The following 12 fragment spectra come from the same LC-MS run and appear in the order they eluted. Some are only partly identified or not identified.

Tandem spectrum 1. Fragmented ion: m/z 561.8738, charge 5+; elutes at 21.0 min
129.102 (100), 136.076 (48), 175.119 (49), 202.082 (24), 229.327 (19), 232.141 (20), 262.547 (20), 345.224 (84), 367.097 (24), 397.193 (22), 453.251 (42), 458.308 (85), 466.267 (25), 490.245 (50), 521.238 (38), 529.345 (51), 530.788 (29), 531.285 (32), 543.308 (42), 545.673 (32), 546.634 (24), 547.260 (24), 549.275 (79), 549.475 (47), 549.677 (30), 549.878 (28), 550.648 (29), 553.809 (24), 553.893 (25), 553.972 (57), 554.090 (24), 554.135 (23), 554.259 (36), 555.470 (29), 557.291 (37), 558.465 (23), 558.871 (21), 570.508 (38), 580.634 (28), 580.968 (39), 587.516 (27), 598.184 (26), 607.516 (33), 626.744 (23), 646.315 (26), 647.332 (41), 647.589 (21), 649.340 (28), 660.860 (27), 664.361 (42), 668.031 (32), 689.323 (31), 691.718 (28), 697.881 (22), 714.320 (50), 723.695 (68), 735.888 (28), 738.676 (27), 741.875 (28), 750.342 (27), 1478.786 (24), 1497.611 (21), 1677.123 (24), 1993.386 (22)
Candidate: RSM[Oxidation]VM[Oxidation]TEAQKESTAYHEAGHAIIGR [0.90]
Precursor error: -0.3 ppm; Observed mass: 2804.333 Da
Fragment matches:
175.119 y1
232.141 y2
345.224 y3
458.308 y4
529.345 y5
530.788 y10^2
741.875 y14^2
580.634 y16^3
723.695 y20^3
490.245 b4
453.251 y9-H2O^2
558.465 precursor-NH3^5
136.076 immonium Y
531.285 y10^2 M+1
580.968 y16^3 M+1

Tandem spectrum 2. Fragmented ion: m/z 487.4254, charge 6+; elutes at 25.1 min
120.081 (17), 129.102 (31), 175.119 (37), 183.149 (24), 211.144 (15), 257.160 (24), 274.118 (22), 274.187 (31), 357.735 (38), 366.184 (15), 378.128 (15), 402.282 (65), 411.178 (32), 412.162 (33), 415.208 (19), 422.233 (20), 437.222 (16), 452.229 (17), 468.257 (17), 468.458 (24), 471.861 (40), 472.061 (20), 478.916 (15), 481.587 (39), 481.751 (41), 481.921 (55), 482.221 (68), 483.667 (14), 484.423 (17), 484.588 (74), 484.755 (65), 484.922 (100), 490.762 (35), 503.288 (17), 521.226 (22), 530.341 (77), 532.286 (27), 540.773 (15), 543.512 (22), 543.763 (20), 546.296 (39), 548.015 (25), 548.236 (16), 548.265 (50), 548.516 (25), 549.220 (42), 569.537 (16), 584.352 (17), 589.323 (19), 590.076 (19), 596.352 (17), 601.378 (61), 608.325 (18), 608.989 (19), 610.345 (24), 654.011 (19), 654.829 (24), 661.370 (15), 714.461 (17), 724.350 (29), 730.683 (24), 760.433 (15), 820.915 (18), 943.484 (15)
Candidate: QYHHPLAIHLDHHTKFDDIAQKVR [0.90]
Precursor error: +1.2 ppm; Observed mass: 2918.509 Da
Fragment matches:
175.119 y1
274.187 y2
402.282 y3
530.341 y4
601.378 y5
714.461 y6
357.735 y6^2
546.296 y9^2
610.345 y10^2
532.286 y13^3
608.325 y15^3
654.011 y16^3
257.160 y2-NH3
584.352 y5-NH3
274.118 b2-H2O
411.178 b3-H2O
412.162 b3-NH3
548.236 b4-H2O
549.220 b4-NH3
415.208 b7-H2O^2
943.484 b8-NH3
540.773 b9-NH3^2
654.829 b11-NH3^2
484.423 precursor-H2O^6
484.588 precursor-NH3^6
183.149 internal-PL-CO
211.144 internal-PL
378.128 internal-FDD
120.081 immonium F
484.755 precursor-NH3^6 M+1
484.922 precursor-NH3^6 M+2

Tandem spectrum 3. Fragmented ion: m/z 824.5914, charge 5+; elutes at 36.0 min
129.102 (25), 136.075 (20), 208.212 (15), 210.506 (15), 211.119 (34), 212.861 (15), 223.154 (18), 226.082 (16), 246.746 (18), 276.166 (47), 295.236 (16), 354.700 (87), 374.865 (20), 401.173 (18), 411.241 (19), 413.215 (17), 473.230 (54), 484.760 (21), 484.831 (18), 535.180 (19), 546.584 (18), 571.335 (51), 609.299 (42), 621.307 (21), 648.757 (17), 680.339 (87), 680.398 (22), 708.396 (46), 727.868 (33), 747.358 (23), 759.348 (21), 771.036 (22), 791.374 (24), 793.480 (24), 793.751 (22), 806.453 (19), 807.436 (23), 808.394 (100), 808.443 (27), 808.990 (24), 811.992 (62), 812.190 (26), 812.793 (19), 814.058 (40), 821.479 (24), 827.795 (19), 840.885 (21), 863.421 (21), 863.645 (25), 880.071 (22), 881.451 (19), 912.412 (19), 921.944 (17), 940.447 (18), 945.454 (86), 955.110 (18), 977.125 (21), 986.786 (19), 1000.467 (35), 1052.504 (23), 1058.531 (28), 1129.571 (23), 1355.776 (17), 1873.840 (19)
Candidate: ARPFVHIM[Oxidation]QDKDIEENYHAQFM[Oxidation]EQALHQAGFETR [0.90]
Precursor error: +1.0 ppm; Observed mass: 4117.921 Da
Fragment matches:
276.166 y2
609.299 y5
680.339 y6
808.394 y7
945.454 y8
473.230 y8^2
1058.531 y9
1129.571 y10
840.885 y14^2
940.447 y16^2
571.335 b5
708.396 b6
354.700 b6^2
821.479 b7
411.241 b7^2
484.760 b8^2
727.868 b12^2
747.358 b18^3
771.036 b19^3
791.374 y7-NH3
1000.467 y17-NH3^2
211.119 b2-NH3
680.398 a6
793.480 a7
136.075 immonium Y

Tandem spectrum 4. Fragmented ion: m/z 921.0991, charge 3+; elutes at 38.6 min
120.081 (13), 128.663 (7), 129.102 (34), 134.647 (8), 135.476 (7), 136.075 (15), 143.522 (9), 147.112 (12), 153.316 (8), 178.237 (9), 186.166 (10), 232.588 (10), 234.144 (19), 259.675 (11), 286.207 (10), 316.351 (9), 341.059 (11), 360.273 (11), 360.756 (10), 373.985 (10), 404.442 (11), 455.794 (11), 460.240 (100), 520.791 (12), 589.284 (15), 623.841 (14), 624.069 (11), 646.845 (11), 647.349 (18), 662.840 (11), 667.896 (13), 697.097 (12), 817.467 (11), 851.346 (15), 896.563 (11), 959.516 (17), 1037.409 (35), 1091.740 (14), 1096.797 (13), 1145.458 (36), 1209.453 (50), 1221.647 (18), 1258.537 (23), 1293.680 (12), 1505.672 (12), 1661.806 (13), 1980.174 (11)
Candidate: GLKDTSKQTVYAFLGDGEM[Oxidation]DEPESK [0.90]
Precursor error: -1.6 ppm; Observed mass: 2760.275 Da
Fragment matches:
147.112 y1
234.144 y2
460.240 y4
589.284 y5
851.346 y7
1037.409 y9
1209.453 y11
959.516 b9
1221.647 b11
646.845 b12^2
129.102 y1-H2O
1145.458 y11-CH4SO
1258.537 y12-CH4SO
520.791 b10-H2O^2
120.081 immonium F
136.075 immonium Y

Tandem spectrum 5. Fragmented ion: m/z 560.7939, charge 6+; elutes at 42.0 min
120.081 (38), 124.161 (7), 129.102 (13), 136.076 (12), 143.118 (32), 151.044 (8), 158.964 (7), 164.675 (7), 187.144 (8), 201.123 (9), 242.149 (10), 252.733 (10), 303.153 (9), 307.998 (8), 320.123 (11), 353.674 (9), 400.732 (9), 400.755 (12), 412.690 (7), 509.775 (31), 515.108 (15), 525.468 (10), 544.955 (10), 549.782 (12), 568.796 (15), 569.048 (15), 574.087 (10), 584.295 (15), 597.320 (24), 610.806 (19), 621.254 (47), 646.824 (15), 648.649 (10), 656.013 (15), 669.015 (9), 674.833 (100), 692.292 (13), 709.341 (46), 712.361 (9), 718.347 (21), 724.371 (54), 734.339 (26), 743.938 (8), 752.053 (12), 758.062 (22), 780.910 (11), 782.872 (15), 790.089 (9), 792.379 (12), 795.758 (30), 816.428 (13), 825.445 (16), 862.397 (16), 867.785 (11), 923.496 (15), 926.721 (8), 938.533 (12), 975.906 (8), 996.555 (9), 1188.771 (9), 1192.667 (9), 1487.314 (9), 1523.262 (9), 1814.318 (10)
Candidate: M[Oxidation]KETDIAGILTSTHTIALVGASDKPDRPSYR [0.90]
Precursor error: +0.2 ppm; Observed mass: 3358.720 Da
Fragment matches:
509.775 y8^2
610.806 y10^2
674.833 y12^2
724.371 y13^2
780.910 y14^2
816.428 y15^2
923.496 y17^2
758.062 y21^3
795.758 y22^3
621.254 b5
734.339 b6
862.397 b8
242.149 internal-IAG
136.076 immonium Y

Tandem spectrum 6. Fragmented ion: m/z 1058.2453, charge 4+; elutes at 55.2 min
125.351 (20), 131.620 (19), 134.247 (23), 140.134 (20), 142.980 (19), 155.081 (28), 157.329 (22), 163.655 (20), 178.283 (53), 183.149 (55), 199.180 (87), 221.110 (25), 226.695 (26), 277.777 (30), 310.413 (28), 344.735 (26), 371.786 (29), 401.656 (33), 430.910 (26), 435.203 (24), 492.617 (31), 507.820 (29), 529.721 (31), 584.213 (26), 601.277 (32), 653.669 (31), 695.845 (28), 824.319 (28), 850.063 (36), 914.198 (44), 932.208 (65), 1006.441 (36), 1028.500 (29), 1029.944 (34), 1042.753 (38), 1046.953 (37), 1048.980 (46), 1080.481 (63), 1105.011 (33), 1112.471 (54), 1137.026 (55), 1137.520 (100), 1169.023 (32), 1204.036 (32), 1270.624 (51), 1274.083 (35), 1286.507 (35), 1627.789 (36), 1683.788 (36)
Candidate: IIGATAHYVNDNLDEGPIIMQDVIHVDHTYTAEDM[Oxidation]M[Oxidation]R [0.60]
Observed mass: 4228.952 Da
Fragment matches:
584.213 y4
1286.507 y10
1046.953 y17^2
1112.471 y18^2
1169.023 y19^2
1274.083 y21^2
1683.788 b16
199.180 a2

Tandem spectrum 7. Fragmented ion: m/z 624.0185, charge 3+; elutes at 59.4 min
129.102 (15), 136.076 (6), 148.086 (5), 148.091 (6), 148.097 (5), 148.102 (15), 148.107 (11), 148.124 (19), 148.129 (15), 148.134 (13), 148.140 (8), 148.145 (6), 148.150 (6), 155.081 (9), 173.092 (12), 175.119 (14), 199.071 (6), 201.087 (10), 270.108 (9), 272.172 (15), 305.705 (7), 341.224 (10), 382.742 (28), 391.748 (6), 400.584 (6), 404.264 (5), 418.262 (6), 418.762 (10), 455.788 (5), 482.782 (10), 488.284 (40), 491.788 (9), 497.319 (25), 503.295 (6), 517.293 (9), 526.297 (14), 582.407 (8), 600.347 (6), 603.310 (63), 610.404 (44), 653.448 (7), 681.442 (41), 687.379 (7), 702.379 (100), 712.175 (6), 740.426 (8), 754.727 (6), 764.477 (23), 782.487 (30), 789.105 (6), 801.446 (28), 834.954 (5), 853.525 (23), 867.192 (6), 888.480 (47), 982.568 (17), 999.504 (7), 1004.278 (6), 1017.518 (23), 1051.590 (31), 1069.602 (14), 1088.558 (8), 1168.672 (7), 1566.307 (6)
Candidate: RLGVALATAESVVDAIER [0.99]
Precursor error: +0.9 ppm; Observed mass: 1869.034 Da
Fragment matches:
175.119 y1
488.284 y4
603.310 y5
702.379 y6
801.446 y7
888.480 y8
1017.518 y9
1088.558 y10
497.319 b5
610.404 b6
305.705 b6^2
681.442 b7
341.224 b7^2
782.487 b8
391.748 b8^2
853.525 b9
982.568 b10
491.788 b10^2
1069.602 b11
1168.672 b12
999.504 y9-H2O
764.477 b8-H2O
382.742 b8-H2O^2
418.262 b9-H2O^2
482.782 b10-H2O^2
1051.590 b11-H2O
526.297 b11-H2O^2
582.407 a6
653.448 a7
155.081 internal-AT-H2O
173.092 internal-AT
201.087 internal-AE

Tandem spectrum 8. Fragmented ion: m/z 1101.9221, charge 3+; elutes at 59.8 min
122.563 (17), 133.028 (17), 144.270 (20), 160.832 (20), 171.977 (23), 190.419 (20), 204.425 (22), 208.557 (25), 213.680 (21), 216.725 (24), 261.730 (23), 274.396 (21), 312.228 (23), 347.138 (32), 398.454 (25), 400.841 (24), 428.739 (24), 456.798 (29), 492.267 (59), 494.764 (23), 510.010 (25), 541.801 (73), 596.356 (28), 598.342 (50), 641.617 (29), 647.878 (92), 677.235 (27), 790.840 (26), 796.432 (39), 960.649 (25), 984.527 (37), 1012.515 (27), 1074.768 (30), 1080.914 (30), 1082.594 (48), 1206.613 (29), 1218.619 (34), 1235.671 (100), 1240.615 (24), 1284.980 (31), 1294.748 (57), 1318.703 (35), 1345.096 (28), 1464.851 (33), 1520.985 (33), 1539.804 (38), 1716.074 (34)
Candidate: ARGAQATDIVVLVVAADDGVM[Oxidation]PQTIEAIQHAK [0.90]
Precursor error: +4.6 ppm; Observed mass: 3302.744 Da
Fragment matches:
596.356 y5
796.432 y7
1235.671 y11
492.267 b10^2
1082.594 b11
541.801 b11^2
598.342 b12^2
1294.748 b13
647.878 b13^2
1464.851 b15
1318.703 y12-CH4SO
312.228 internal-IVV

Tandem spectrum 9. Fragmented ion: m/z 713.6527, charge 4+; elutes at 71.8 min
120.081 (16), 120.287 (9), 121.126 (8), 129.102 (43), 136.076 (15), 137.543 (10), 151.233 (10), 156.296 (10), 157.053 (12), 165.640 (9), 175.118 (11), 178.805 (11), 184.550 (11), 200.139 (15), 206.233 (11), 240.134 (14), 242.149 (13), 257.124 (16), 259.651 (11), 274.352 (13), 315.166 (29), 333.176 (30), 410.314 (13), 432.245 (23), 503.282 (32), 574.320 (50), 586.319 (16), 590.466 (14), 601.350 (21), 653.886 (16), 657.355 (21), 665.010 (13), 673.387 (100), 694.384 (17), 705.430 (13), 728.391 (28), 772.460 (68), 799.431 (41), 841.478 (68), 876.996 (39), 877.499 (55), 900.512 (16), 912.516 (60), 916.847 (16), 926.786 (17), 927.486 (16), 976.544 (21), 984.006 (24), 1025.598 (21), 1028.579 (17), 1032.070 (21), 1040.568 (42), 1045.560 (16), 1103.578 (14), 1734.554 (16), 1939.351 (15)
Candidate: KLADSGLNIIAAKGLTDAAQQVVAAVEGK [0.90]
Precursor error: +0.1 ppm; Observed mass: 2850.582 Da
Fragment matches:
333.176 y3
432.245 y4
503.282 y5
574.320 y6
673.387 y7
772.460 y8
900.512 y9
1028.579 y10
799.431 b8
912.516 b9
1025.598 b10
841.478 b17^2
876.996 b18^2
976.544 b20^2
1040.568 b21^2
129.102 y1-H2O
315.166 y3-H2O
1032.070 b21-NH3^2
200.139 internal-AK
242.149 internal-VAA
257.124 internal-QQ
877.499 b18^2 M+1

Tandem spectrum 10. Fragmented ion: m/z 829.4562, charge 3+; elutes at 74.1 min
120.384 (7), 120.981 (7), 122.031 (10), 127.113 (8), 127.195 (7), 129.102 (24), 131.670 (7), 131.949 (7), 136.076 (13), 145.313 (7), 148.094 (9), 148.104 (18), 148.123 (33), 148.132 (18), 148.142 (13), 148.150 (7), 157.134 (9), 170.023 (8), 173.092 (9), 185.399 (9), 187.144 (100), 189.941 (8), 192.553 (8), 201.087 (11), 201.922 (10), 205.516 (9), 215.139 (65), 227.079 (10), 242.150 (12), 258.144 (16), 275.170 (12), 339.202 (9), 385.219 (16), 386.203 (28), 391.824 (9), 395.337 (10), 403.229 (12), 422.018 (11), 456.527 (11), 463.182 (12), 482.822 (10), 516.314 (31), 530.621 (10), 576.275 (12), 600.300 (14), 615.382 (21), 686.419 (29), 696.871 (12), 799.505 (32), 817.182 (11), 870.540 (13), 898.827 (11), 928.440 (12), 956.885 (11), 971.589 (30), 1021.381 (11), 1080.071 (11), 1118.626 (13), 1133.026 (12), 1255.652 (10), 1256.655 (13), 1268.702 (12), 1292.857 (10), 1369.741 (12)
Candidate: TLLGADDKAGIAEIM[Oxidation]TALAVLQQK [0.99]
Precursor error: +0.2 ppm; Observed mass: 2485.347 Da
Fragment matches:
275.170 y2
403.229 y3
516.314 y4
615.382 y5
686.419 y6
799.505 y7
870.540 y8
971.589 y9
1118.626 y10
1080.071 y21^2
215.139 b2
1255.652 b13
129.102 y1-H2O
258.144 y2-NH3
385.219 y3-H2O
386.203 y3-NH3
187.144 a2
173.092 internal-TA
201.087 internal-AE
242.150 internal-LQ
1256.655 b13 M+1

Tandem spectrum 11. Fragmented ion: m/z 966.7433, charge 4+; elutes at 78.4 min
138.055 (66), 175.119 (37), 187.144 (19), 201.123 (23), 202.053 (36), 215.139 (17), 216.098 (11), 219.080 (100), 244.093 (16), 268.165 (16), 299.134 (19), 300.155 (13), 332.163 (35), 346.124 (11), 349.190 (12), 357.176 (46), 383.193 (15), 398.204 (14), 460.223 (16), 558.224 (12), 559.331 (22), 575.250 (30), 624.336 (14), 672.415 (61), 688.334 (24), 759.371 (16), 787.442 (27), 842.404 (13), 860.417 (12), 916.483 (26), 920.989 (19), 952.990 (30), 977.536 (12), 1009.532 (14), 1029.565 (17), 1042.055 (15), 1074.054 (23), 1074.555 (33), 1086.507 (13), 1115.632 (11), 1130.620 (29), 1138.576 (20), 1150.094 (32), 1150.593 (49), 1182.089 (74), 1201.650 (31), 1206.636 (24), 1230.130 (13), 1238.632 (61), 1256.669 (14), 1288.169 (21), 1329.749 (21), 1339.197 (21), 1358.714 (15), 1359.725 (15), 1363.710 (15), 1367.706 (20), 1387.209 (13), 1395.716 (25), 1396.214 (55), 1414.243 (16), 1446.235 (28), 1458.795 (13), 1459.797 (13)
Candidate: AM[Oxidation]LQDIATLTGGTVISEEIGM[Oxidation]ELEKATLEDLGQAKR [0.99]
Precursor error: -2.7 ppm; Observed mass: 3862.944 Da
Fragment matches:
175.119 y1
559.331 y5
672.415 y6
787.442 y7
916.483 y8
1029.565 y9
1130.620 y10
1201.650 y11
1329.749 y12
1458.795 y13
952.990 y17^2
1009.532 y18^2
1074.054 y19^2
1138.576 y20^2
1182.089 y21^2
1238.632 y22^2
1288.169 y23^2
1395.716 y26^2
1446.235 y27^2
219.080 b2
332.163 b3
460.223 b4
575.250 b5
688.334 b6
759.371 b7
860.417 b8
1074.555 b10
920.989 y17-CH4SO^2
977.536 y18-CH4SO^2
1042.055 y19-CH4SO^2
1150.094 y21-CH4SO^2
1206.636 y22-CH4SO^2
1230.130 y22-NH3^2
1363.710 y26-CH4SO^2
1387.209 y26-NH3^2
1414.243 y27-CH4SO^2
268.165 b3-CH4SO
558.224 b5-NH3
624.336 b6-CH4SO
842.404 b8-H2O
187.144 internal-TL-CO
201.123 internal-TV
215.139 internal-TL
216.098 internal-TGG
244.093 internal-QD
300.155 internal-DIA
346.124 internal-SEE
357.176 internal-LQD
1150.593 y21-CH4SO^2 M+1
1396.214 y26^2 M+1
1459.797 y13 M+1

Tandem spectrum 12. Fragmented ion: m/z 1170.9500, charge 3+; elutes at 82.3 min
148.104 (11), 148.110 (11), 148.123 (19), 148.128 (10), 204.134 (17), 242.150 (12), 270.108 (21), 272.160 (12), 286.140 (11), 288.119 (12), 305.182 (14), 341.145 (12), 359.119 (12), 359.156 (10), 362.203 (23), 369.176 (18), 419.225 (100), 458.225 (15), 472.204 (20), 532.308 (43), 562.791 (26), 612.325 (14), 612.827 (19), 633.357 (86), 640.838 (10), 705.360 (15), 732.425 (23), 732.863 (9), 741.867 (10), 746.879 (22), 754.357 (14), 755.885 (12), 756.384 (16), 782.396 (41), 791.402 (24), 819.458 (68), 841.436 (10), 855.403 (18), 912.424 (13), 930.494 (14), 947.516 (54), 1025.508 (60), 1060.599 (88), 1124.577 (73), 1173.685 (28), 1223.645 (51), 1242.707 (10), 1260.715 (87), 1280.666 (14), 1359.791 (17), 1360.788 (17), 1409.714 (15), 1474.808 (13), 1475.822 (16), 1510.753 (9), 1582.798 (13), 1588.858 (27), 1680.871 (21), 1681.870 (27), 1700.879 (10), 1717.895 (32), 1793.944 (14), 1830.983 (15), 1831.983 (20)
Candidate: GIM[Oxidation]LDHATGIVVGETAVIENDVSILQSVTLGGTGK [0.99]
Precursor error: -0.2 ppm; Observed mass: 3509.828 Da
Fragment matches:
204.134 y2
305.182 y3
362.203 y4
419.225 y5
532.308 y6
633.357 y7
732.425 y8
819.458 y9
947.516 y10
1060.599 y11
1173.685 y12
1260.715 y13
1359.791 y14
1474.808 y15
1588.858 y16
1717.895 y17
1830.983 y18
754.357 b7
855.403 b8
912.424 b9
1025.508 b10
1124.577 b11
562.791 b11^2
1223.645 b12
612.325 b12^2
1280.666 b13
640.838 b13^2
1409.714 b14
705.360 b14^2
1510.753 b15
755.885 b15^2
791.402 b16^2
1680.871 b17
1793.944 b18
930.494 y10-NH3
1242.707 y13-H2O
1700.879 y17-NH3
746.879 b15-H2O^2
782.396 b16-H2O^2
242.150 internal-LQ
270.108 internal-GET-H2O
272.160 internal-TGI
286.140 internal-VGE
288.119 internal-GET
359.119 internal-END
359.156 internal-GETA
472.204 internal-IEND
612.827 b12^2 M+1
756.384 b15^2 M+1
1360.788 y14 M+1
1475.822 y15 M+1
1681.870 b17 M+1
1831.983 y18 M+1

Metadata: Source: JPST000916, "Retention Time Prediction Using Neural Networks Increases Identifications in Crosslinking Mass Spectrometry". Derived from Escherichia coli. The study develops a neural network (xiRT) to predict chromatographic retention times of crosslinked peptides and uses them to rescore crosslink identifications. Data come from a DSS-crosslinked E. coli lysate separated by SEC, SCX, hSAX and reversed-phase chromatography, and from a crosslinked Fanconi anaemia monoubiquitin ligase complex separated by SCX and reversed phase. Conditions of this sample: material: Fanconi anaemia monoubiquitin ligase complex; extract: SCX fractionation; fraction: SCX 25 to 28. The enzyme used for digestion was trypsin. Data were collected on Q Exactive.